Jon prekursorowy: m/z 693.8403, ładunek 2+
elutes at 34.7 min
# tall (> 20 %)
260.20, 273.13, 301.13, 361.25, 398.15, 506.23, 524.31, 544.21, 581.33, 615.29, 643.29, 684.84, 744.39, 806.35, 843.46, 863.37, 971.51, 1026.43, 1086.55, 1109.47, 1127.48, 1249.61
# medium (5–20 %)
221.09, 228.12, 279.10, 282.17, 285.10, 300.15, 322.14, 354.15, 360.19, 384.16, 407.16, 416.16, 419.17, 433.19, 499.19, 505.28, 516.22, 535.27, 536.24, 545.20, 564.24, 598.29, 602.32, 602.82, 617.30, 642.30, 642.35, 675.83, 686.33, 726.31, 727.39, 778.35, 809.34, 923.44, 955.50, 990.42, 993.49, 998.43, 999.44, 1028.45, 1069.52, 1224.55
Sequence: HYDQVYGYTLK
Probability: 99%
Close rivals: nothing close
Modifications: none
Chemical formula: C65H91N15O19
Backbone bonds with an ion: 9 of 10
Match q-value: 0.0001
Peaks accounted for:
| m/z | ion |
|---|---|
| 643.29 | b(5) |
| 1086.55 | y(9) |
| 744.39 | y(6) |
| 863.37 | b(7) |
| 806.35 | b(6) |
| 1249.61 | y(10) |
| 684.84 | precursor-H2O++ |
| 273.13 | a(2) |
| 581.33 | y(5) |
| 301.13 | b(2) |
| 544.21 | b(4) |
| 1026.43 | b(8) |
| 361.25 | y(3) |
| 1127.48 | b(9) |
| 398.15 | b(3)-H2O |
| 843.46 | y(7) |
| 971.51 | y(8) |
| 615.29 | a(5) |
| 1109.47 | b(9)-H2O |
| 524.31 | y(4) |
| 260.20 | y(2) |
| 416.16 | b(3) |
| 564.24 | b(9)++ |
| 1069.52 | y(9)-NH3 |
| 516.22 | a(4) |
| 407.16 | internal YDQ |
| 778.35 | a(6) |
| 322.14 | b(5)++ |
| 282.17 | y(5)-H2O++ |
| 535.27 | y(9)-NH3++ |
| 279.10 | internal YD |
| 221.09 | internal YG |

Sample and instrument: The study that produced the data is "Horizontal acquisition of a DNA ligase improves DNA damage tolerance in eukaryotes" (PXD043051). Sampled organism(s): Adineta vaga. Sample details: material: whole animal soluble protein extract. Digestion protease: trypsin. MS instrument: timsTOF Pro.